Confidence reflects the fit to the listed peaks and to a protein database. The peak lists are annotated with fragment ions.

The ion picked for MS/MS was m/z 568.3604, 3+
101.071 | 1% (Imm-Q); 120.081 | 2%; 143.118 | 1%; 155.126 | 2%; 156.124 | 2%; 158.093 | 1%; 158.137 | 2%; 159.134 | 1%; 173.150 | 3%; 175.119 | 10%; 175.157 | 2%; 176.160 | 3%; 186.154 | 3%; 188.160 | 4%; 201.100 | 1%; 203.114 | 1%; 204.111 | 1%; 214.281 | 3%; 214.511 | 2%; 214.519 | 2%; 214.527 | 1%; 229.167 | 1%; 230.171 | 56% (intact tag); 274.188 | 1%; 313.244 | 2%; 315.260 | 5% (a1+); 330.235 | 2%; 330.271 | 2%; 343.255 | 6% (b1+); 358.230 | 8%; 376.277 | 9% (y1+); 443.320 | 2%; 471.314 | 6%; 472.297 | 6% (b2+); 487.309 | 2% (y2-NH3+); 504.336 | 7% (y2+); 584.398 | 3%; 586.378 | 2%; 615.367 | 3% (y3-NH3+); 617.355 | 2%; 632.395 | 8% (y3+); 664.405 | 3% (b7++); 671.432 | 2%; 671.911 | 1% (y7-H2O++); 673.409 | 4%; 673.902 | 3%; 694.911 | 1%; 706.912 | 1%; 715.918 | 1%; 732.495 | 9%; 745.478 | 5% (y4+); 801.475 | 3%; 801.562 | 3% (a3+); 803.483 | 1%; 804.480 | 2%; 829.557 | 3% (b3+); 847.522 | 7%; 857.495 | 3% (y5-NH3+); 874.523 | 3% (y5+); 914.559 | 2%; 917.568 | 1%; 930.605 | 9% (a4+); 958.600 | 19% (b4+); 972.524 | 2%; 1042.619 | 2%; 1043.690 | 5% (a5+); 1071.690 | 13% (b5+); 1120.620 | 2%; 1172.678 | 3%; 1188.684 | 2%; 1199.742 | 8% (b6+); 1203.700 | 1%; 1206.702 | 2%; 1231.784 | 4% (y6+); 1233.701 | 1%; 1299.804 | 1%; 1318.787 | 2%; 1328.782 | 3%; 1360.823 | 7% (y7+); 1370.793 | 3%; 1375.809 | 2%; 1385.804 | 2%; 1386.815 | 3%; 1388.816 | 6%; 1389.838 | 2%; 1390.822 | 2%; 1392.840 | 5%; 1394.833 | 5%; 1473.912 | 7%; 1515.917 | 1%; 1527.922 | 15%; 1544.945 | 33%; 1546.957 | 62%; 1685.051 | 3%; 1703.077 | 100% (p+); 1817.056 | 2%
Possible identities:
  (+229.16)-IEK(+229.16)EIQQK(+229.16) | 99%
Elemental formula: C68[13C]12H138N15[15N]3O21 | Theoretical neutral mass: 1702.0598 Da | Precursor error: -0.2 ppm | Explained intensity: 50% | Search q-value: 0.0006 | Measured neutral mass: 1702.059 Da | Residues the ladder does not order: none

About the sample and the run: Organism: Homo sapiens. Recorded for this sample: strain: iPSC line with NKX2-1 GFP and SFTPC tdTomato reporters; material: iPSC-derived alveolar epithelial type 2 cells; genotype: doxycycline-inducible KRAS G12D in AAVS1; extract: whole proteome; tmt mix: doxycycline vs vehicle. Proteolysis: trypsin. Instrument: Q Exactive HF-X. These are deconvoluted peaks, so an ion of higher charge, the precursor included, can appear at its 1+ m/z.